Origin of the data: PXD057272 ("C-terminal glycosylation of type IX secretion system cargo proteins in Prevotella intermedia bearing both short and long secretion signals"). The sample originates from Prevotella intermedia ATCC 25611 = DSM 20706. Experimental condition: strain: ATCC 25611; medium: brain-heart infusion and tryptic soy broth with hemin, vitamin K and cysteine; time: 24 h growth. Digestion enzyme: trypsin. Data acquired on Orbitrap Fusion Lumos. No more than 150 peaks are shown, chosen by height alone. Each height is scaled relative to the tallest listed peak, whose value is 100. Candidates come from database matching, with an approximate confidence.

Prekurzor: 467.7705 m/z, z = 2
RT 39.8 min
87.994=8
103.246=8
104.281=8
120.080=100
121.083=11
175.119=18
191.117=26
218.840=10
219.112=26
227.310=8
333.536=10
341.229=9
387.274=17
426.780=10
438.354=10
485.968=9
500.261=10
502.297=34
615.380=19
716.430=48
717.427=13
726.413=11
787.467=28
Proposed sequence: FATLDLVR
ID confidence: high
Elemental formula: C43H71N11O12
Matched intensity: 75%
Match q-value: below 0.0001
Precursor neutral mass: 933.526 Da
Order taken from the database: L6-V7
Ions assigned: imm F = 120.080; imm F iso1 = 121.083; y(1)+ = 175.119; a(2)+ = 191.117; b(2)+ = 219.112; y(3)+ = 387.274; y(4)+ = 502.297; y(5)+ = 615.380; y(6)+ = 716.430; y(6)+ iso1 = 717.427; y(7)+ = 787.467